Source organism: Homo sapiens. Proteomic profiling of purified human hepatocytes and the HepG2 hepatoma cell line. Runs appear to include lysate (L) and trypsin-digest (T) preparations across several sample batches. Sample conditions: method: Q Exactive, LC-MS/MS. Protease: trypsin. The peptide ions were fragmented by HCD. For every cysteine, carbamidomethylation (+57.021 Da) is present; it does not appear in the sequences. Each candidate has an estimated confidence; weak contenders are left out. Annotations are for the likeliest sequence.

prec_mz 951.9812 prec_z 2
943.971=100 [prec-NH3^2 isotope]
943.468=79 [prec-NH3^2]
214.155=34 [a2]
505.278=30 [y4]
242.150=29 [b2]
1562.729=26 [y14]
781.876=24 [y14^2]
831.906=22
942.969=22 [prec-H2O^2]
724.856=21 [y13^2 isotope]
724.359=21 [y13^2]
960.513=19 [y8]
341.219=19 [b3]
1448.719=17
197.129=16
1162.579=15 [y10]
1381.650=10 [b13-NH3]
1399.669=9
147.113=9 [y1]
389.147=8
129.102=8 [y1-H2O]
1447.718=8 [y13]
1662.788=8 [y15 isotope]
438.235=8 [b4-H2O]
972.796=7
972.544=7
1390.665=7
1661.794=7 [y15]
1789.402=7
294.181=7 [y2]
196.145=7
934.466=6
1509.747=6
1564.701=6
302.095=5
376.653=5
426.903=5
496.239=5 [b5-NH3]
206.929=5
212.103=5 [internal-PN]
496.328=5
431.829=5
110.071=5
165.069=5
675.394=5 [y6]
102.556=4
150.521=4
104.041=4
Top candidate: QLVN(+0.98)GEVSDERVAPNFK - confident, 99%
Modifications: deamidation on N4
Calculated monoisotopic mass: 1901.9483 Da
Mass error: -0.2 ppm
Explained intensity: 74%
Bond coverage: 9 of 16
From protein: Remodeling and spacing factor 1 (RSF1, Q96T23)
Residues: 440-456
Precursor neutral mass: 1901.948 Da
Residues whose order the peaks leave open: Q1-L2, G5-V7, S8-D9, E10-R11, V12-A13, P14-N15